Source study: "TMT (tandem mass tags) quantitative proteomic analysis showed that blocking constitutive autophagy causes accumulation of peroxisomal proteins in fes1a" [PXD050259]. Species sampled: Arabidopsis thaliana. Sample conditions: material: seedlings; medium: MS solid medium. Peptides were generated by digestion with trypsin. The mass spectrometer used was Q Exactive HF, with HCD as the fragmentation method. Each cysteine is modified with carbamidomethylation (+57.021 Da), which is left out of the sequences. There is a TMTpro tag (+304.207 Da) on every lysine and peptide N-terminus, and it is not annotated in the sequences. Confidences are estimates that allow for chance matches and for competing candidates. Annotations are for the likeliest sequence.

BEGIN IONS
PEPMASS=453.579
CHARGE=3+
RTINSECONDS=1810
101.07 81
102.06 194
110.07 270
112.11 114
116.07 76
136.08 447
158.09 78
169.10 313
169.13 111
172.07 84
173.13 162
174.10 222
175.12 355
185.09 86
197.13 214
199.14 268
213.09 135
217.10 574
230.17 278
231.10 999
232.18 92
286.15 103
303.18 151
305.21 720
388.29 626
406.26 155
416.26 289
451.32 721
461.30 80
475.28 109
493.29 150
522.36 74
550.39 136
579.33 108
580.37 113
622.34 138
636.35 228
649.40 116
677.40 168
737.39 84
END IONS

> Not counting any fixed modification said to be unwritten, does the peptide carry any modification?
No modification to report.

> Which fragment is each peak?
- y1 +R, 175.12
- y2 +Q, 303.18
- y3 +I, 416.26
- y4 +Y, 579.33
- y5 +G, 636.35
- y6 +T, 737.39
- b1 +T, 406.26
- b2 +S, 493.29
- b3 +E, 622.34
- y1-NH3, 158.09
- y2-NH3, 286.15
- b2-H2O, 475.28
- imm Q, 101.07
- imm E, 102.06
- imm Y, 136.08
- tag ion, 305.21

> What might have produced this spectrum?
1. TSETGYIQR (99%)

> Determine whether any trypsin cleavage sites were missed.
Count: 0.

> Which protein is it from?
DNA-directed RNA polymerase II subunit RPB1 (NRPB1, P18616), residues 850 to 858 (shared; other genes: 1).

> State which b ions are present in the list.
b1, b2 and b3.